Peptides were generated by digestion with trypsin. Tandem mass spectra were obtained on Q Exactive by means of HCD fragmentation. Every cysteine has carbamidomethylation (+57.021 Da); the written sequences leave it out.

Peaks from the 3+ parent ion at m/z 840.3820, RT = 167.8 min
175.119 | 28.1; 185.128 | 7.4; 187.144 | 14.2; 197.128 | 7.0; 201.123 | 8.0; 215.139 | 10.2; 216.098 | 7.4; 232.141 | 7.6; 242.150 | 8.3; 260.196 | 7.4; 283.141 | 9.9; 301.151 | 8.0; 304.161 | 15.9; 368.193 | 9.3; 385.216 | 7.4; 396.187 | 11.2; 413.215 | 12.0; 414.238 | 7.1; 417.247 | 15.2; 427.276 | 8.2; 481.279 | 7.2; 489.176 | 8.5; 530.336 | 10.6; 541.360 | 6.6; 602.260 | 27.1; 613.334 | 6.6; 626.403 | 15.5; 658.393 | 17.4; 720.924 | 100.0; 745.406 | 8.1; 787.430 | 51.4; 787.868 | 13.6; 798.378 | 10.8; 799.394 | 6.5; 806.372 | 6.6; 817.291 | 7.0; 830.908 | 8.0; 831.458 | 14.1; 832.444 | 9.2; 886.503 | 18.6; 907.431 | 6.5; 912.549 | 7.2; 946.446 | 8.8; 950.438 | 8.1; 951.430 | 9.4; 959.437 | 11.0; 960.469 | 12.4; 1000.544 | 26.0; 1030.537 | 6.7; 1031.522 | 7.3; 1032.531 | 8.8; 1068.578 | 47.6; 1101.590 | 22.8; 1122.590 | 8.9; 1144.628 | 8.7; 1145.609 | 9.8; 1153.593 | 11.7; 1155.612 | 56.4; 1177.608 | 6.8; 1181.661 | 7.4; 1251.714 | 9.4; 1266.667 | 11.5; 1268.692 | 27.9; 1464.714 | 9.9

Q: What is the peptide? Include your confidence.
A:
  LAGCEAPVM(+15.99)DDNETNVEQLLER (firm)

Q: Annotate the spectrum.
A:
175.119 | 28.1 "y1"; 185.128 | 7.4 "b2"; 187.144 | 14.2 "none"; 197.128 | 7.0 "none"; 201.123 | 8.0 "none"; 215.139 | 10.2 "none"; 216.098 | 7.4 "none"; 232.141 | 7.6 "none"; 242.150 | 8.3 "b3"; 260.196 | 7.4 "none"; 283.141 | 9.9 "none"; 301.151 | 8.0 "none"; 304.161 | 15.9 "y2"; 368.193 | 9.3 "none"; 385.216 | 7.4 "y6-18^2"; 396.187 | 11.2 "none"; 413.215 | 12.0 "none"; 414.238 | 7.1 "none"; 417.247 | 15.2 "y3"; 427.276 | 8.2 "none"; 481.279 | 7.2 "none"; 489.176 | 8.5 "none"; 530.336 | 10.6 "y4"; 541.360 | 6.6 "none"; 602.260 | 27.1 "b6"; 613.334 | 6.6 "none"; 626.403 | 15.5 "none"; 658.393 | 17.4 "y5"; 720.924 | 100.0 "none"; 745.406 | 8.1 "none"; 787.430 | 51.4 "y6"; 787.868 | 13.6 "y13^2"; 798.378 | 10.8 "b8"; 799.394 | 6.5 "none"; 806.372 | 6.6 "none"; 817.291 | 7.0 "none"; 830.908 | 8.0 "none"; 831.458 | 14.1 "none"; 832.444 | 9.2 "none"; 886.503 | 18.6 "y7"; 907.431 | 6.5 "none"; 912.549 | 7.2 "none"; 946.446 | 8.8 "none"; 950.438 | 8.1 "y16-18^2"; 951.430 | 9.4 "none"; 959.437 | 11.0 "y16^2"; 960.469 | 12.4 "none"; 1000.544 | 26.0 "y8"; 1030.537 | 6.7 "none"; 1031.522 | 7.3 "none"; 1032.531 | 8.8 "none"; 1068.578 | 47.6 "none"; 1101.590 | 22.8 "y9"; 1122.590 | 8.9 "none"; 1144.628 | 8.7 "none"; 1145.609 | 9.8 "none"; 1153.593 | 11.7 "none"; 1155.612 | 56.4 "none"; 1177.608 | 6.8 "none"; 1181.661 | 7.4 "none"; 1251.714 | 9.4 "none"; 1266.667 | 11.5 "none"; 1268.692 | 27.9 "none"; 1464.714 | 9.9 "none"
Apparently also in the isolation window: GGQGLISPNAAELLQGR, charge 2, m/z 840.96; its peaks: y2 232.14, b5 413.22, b7 613.33, y10 1068.58, y11 1155.61, y12 1268.69